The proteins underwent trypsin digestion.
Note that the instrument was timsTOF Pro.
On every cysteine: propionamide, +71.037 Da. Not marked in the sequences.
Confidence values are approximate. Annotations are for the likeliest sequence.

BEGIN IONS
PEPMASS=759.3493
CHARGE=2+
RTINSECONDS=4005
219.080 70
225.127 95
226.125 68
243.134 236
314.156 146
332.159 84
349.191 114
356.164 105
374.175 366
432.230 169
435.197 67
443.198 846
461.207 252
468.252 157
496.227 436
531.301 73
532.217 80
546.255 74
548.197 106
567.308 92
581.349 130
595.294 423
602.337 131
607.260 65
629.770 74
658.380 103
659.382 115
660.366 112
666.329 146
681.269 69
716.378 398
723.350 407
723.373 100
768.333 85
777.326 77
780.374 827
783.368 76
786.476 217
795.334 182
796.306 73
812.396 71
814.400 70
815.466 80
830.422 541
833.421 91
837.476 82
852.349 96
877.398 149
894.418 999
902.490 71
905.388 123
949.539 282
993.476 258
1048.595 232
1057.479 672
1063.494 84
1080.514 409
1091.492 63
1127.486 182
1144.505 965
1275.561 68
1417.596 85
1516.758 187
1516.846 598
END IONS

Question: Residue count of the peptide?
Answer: Peptide length = 14 residues.

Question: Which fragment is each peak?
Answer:
219.080,internal MS
225.127,b2-H2O
243.134,b2
332.159,y3-NH3
349.191,y3
356.164,b3-H2O
374.175,b3
432.230,y4-CH4SO
443.198,b4-H2O
461.207,b4
496.227,y4
595.294,y5
602.337,y6-CH4SO
629.770,y12-NH3^2
666.329,y6
716.378,y8-CH4SO
723.350,y7
777.326,b7-H2O
780.374,y8
795.334,b7
830.422,y9-CH4SO
852.349,b8
877.398,y9-NH3
894.418,y9
905.388,b9-H2O
993.476,y10-CH4SO
1057.479,y10
1080.514,y11-CH4SO
1127.486,y11-NH3
1144.505,y11
1275.561,y12

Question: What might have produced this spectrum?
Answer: (ac)-SIMSYNGGAVM(ox)AMK
Estimated confidence: highly likely, 85%
Lower-ranked matches: (ac)-SIMSYNGGAVMAM(ox)K (less likely, 10%)
The site of the modification is ambiguous.

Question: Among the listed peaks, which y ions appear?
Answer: y3, y4, y5, y6, y7, y8, y9, y10, y11 and y12.

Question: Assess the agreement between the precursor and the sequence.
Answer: Calc. m/z 759.3435, error +7.7 ppm.